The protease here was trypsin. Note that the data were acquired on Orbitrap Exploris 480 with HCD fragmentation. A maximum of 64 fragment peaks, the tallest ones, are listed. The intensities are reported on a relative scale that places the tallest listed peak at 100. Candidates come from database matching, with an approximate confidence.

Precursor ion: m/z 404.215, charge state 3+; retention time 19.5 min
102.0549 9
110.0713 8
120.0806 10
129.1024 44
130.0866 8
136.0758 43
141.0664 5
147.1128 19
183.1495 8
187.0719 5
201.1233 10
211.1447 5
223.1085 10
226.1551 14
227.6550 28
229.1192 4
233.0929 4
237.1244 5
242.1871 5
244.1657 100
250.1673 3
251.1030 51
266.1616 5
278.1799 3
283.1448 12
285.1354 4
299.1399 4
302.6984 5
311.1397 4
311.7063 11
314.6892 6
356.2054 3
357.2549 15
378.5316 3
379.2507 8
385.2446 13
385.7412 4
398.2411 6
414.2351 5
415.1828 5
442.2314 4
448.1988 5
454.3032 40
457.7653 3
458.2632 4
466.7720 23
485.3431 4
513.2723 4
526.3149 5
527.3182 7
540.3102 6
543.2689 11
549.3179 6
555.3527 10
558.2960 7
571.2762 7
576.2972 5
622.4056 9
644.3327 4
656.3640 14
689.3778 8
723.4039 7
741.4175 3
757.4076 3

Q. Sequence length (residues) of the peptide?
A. 9 residues.

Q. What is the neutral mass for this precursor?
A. Using (m/z − 1.00728) × 3, the mass is 1209.623 Da.

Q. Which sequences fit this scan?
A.
* DYYFHKIPK (confident, 99%)

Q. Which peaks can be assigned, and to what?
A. y1+ (147.11); y2+ (244.17); y3+ (357.25); y4+ (485.34); y5+ (622.41); y5++ (311.71); y6++ (385.24); y7++ (466.77); y1-H2O+ (129.10); y1-NH3+ (130.09); y2-H2O+ (226.16); y7-NH3++ (458.26); a2+ (251.10); int IP-CO (183.15); int IP (211.14); int HK (266.16); int YF-CO (283.14); int FH (285.14); int YF (311.14); int YFH (448.20); int FHKI (526.31); int YFHK (576.30); imm H (110.07); imm F (120.08); imm Y (136.08)
Probably mixed in: LKDLGETPLPK [z=3] - b2+ (242.19); y4+ (454.30); b5+ (527.32); y5+ (555.35); b6+ (656.36); y7+ (741.42); b7+ (757.41)